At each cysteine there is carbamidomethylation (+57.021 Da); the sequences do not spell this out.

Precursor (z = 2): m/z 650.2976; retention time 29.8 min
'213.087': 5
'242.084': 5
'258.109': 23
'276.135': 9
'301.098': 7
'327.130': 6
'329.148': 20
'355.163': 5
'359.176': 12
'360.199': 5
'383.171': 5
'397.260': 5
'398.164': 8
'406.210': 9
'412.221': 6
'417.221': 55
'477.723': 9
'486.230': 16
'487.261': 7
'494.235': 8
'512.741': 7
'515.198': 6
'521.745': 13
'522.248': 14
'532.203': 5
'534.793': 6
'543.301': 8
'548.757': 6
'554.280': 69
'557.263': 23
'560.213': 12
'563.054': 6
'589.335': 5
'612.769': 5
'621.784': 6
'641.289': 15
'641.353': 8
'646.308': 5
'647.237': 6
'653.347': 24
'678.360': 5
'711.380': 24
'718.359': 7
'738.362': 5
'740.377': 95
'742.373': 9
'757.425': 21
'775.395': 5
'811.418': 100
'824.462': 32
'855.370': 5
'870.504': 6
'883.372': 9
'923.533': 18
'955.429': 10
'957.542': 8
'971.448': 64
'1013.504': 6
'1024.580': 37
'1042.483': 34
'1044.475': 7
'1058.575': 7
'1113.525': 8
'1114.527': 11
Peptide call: GEAACASVHGANR (prob. 99%)
PTMs: only the fixed ones
Chemical formula: C50H82N20O19S
Precursor error: +1.6 ppm
Intensity explained: 64%
Bond coverage: 10 of 12
Neutral mass: 1298.581 Da
Order taken from the database: A11-R13
Annotated peaks:
y3	360.20
y4	417.22
y5	554.28
y6	653.35
y7	740.38
y8	811.42
y8^2+	406.21
y9	971.45
y9^2+	486.23
y10	1042.48
y10^2+	521.75
y11	1113.53
y11^2+	557.26
y12^2+	621.78
b3	258.11
b4	329.15
b6	560.21
b7	647.24
b9	883.37
y10-18^2+	512.74
y11-17^2+	548.76
precursor-18^2+	641.29
y10^2+ M+1	522.25
y11 M+1	1114.53

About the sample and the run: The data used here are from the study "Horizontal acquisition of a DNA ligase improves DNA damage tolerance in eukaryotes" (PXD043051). Biological source: Adineta vaga. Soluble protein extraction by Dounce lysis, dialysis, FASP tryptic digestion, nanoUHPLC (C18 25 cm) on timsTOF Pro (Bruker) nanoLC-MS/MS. Sample conditions: material: whole animal soluble protein extract. Proteins were proteolysed with trypsin. The spectra were recorded on timsTOF Pro.